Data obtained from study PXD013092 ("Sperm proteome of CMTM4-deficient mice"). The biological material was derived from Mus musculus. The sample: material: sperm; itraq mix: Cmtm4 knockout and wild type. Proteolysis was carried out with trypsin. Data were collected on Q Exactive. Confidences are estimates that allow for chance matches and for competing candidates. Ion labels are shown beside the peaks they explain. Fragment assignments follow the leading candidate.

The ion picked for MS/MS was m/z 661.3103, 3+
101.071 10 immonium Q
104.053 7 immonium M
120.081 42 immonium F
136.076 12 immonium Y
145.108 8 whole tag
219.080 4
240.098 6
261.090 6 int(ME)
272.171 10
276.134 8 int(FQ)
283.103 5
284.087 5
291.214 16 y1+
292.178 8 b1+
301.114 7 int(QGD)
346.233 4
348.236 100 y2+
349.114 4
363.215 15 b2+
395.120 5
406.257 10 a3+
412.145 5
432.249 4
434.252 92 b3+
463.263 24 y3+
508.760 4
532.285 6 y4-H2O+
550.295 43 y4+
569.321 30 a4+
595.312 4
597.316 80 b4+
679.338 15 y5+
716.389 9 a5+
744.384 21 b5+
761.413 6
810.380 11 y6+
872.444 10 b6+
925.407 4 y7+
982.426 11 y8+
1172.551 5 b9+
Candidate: [iTRAQ4plex]-FAAYFQQGDMESN[Deamidated]GK[iTRAQ4plex]
Conf.: 99%
PTMs: an iTRAQ 4-plex tag on the N-terminus, deamidation on N13 and an iTRAQ 4-plex tag on K15; Molecular formula: C82[13C]6H128N20[15N]2O28S; Monoisotopic mass: 1980.9131 Da; Precursor error: -2.0 ppm; Bonds covered: 14 of 14; Protein: Glucose-6-phosphate isomerase (Gpi, P06745); Protein's organism: Mus musculus; Precursor neutral mass: 1980.909 Da